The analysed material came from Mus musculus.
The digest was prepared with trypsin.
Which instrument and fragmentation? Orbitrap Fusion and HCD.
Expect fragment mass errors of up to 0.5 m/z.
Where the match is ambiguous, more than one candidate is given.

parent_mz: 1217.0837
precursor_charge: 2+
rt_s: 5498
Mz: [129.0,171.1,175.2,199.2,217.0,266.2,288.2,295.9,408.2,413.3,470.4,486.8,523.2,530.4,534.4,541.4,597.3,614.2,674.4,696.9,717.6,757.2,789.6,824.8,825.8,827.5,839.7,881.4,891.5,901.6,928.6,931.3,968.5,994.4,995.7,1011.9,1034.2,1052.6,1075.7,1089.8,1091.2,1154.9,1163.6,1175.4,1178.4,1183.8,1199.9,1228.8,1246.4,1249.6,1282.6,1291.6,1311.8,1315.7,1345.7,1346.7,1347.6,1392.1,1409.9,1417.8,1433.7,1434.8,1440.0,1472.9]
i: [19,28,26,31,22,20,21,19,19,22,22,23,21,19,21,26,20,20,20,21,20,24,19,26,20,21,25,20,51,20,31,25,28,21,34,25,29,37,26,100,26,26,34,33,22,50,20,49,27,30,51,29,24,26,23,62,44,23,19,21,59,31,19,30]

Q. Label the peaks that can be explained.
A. 175.2: y1, 288.2: y2, 530.4: y4, 1075.7: y9, 1249.6: y11, 1346.7: y12, 1433.7: y13, 717.6: y13^2, 199.2: b2, 413.3: b4, 541.4: b6, 171.1: a2, 1347.6: y12 isotope, 1434.8: y13 isotope

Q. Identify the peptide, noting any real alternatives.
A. VVLTAGSEGWSPSSGPDM(ox)EELLR, 0.99

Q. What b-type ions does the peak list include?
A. b2, b4 and b6.